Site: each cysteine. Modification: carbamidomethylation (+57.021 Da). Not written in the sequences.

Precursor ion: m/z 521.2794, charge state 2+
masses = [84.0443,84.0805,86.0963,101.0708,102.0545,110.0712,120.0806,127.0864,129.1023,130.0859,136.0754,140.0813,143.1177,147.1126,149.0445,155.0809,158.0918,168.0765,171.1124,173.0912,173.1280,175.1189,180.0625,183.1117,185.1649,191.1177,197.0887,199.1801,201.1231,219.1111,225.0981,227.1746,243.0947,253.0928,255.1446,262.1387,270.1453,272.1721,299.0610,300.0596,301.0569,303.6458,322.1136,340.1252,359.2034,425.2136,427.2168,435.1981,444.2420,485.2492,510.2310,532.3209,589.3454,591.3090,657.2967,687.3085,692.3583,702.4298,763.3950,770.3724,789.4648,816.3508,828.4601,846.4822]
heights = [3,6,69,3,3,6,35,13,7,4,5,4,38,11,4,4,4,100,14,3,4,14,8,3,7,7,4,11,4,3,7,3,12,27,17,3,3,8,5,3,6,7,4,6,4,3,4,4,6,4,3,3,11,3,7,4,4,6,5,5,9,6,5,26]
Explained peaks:
* 175.1189 = y_1
* 272.1721 = y_2
* 532.3209 = y_4
* 510.2310 = b_4
* 657.2967 = b_5
* 770.3724 = b_6
* 158.0918 = y_1-NH3
* 255.1446 = y_2-NH3
* 86.0963 = immonium L/I
* 120.0806 = immonium F
Leading candidate: TFFNFLPR
Est. probability: 95%
Modified residues: none
Elemental formula: C52H72N12O11
Precursor error: -0.1 ppm
Intensity explained: 26%

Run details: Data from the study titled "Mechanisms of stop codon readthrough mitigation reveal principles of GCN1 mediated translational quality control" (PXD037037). Species in the dataset: Caenorhabditis elegans and Homo sapiens. Proteolytic enzyme: trypsin. MS/MS on Q Exactive HF, fragmentation by HCD.